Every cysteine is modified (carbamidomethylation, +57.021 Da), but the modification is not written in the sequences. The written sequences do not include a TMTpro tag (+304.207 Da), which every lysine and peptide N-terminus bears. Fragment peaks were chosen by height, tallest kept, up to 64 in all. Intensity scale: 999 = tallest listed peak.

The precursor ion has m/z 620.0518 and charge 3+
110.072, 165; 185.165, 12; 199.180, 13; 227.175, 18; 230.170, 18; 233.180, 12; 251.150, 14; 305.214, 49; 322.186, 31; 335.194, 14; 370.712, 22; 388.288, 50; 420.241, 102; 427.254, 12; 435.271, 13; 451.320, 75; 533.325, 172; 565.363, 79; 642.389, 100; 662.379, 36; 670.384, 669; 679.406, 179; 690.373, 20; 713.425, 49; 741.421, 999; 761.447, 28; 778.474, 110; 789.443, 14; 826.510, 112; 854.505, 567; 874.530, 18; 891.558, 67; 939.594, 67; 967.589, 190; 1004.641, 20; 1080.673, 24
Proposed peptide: DLHALILVNNK (near certain)
Modified residues: only the fixed ones
Molecular formula: C72[13C]14H146N18[15N]4O22
Theoretical neutral mass: 1857.1333 Da
Precursor mass error: +0.1 ppm
Bonds covered: 10 of 10
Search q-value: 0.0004
Protein: Decorin (DCN, A0A9F2R0L6)
Measured neutral mass: 1857.134 Da
Residues whose order the peaks leave open: none
Peak assignments:
110.072 Imm-H
199.180 LI-CO internal
227.175 LI internal
251.150 LH internal
305.214 tag ion
322.186 LHA internal
420.241 b1
435.271 LHAL internal
451.320 y1
533.325 b2
565.363 y2
642.389 a3
662.379 y3-NH3
670.384 b3
679.406 y3
713.425 a4
741.421 b4
761.447 y4-NH3
778.474 y4
826.510 a5
854.505 b5
874.530 y5-NH3
891.558 y5
939.594 a6
967.589 b6
1004.641 y6
1080.673 b7

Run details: Source species: Python bivittatus. The sample: material: heart ventricle tissue; mixed: pooled feeding timepoints (TMT multiplex). Proteolytic enzyme: trypsin. Instrument | Q Exactive HF-X. Multiply charged fragments may be listed at their singly charged m/z, since the data were charge-deconvoluted.